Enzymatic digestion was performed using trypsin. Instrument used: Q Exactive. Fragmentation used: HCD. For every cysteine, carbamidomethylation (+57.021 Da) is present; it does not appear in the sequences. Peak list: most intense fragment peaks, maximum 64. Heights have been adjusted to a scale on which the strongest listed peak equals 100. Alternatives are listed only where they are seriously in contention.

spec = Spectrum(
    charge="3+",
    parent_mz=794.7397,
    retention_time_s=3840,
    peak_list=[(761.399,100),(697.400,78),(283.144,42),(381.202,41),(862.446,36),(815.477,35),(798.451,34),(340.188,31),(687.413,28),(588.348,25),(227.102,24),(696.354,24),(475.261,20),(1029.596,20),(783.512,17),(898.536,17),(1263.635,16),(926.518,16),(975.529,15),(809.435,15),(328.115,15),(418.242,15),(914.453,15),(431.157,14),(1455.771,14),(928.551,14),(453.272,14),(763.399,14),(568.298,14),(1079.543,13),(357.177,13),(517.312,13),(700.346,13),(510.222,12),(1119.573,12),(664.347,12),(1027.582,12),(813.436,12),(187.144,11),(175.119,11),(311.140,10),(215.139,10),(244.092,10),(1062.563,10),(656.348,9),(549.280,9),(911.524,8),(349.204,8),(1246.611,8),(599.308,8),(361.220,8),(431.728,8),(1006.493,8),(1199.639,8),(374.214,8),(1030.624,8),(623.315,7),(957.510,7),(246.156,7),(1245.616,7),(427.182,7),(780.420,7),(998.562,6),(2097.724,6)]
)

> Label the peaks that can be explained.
{"y1": 175.119, "y2": 246.156, "y4": 418.242, "y5": 517.312, "y6": 664.347, "y7": 761.399, "y7++": 381.202, "y8": 862.446, "y8++": 431.728, "y9": 975.529, "y10": 1062.563, "y12": 1263.635, "b2": 311.140, "b6": 763.399, "b8": 1006.493, "b9": 1119.573, "y7-CH4SO": 697.400, "y7-CH4SO++": 349.204, "y8-CH4SO": 798.451, "y9-H2O": 957.510, "y10-CH4SO": 998.562, "y12-CH4SO": 1199.639, "y12-H2O": 1245.616, "y12-NH3": 1246.611, "y12-H2O++": 623.315, "a2": 283.144, "PEL internal": 340.188, "IDQ internal": 357.177, "PELI internal": 453.272, "PELID internal": 568.298, "PELIDQ internal": 696.354}

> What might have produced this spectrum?
* YFPELIDQISNSLTPM[+15.9949]VATAR, 99%